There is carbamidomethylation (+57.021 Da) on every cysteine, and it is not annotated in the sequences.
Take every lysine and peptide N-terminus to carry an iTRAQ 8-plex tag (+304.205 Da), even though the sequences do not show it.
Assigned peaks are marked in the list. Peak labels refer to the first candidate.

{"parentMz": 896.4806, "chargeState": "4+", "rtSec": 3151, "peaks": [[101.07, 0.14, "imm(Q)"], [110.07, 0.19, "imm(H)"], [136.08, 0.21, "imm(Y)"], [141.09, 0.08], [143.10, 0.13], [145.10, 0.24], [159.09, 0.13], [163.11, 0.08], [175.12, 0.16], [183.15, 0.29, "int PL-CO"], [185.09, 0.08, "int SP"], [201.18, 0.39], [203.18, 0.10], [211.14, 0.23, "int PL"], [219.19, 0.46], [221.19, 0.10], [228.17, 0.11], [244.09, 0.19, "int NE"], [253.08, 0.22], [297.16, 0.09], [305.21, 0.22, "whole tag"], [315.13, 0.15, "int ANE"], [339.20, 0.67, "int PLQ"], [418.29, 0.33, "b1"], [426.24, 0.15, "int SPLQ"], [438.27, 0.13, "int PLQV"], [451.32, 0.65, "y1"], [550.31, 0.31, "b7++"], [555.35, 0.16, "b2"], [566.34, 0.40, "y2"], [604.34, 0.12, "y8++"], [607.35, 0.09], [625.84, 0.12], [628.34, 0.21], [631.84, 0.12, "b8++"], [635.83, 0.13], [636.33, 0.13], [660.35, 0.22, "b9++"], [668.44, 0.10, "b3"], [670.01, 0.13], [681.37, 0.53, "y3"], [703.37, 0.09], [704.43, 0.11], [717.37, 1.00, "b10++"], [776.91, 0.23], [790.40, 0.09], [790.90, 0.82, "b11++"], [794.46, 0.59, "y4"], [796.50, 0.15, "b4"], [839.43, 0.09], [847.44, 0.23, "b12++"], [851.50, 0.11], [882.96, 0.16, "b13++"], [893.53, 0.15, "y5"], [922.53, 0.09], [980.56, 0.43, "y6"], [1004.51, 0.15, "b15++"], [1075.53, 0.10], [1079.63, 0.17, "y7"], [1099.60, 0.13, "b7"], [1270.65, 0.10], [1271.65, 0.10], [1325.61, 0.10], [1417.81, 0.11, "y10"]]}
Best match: LHLQSTDYGNFLANEASPLQVSVIDDK, 99%
PTMs: only the fixed ones | Formula: C145[13C]14H252N40[15N]2O51 | Theoretical neutral mass: 3581.8827 Da | Error: +3.0 ppm | Cleavages seen: 21 of 26 | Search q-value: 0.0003 | Protein match: V-type proton ATPase subunit (C7M84_012150, A0A423SZG5) | Location: 44-70 | Taxon: Penaeus vannamei | Order taken from the database: S5-D7, N14-E15, A16-S17, P18-L19

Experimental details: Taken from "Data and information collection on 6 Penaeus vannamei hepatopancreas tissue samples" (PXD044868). Origin (species): Penaeus vannamei. Conditions of this sample: material: hepatopancreas; treatment: white spot syndrome virus infection; time: 12 h post infection. The sample was digested using trypsin. Spectra from Q Exactive HF.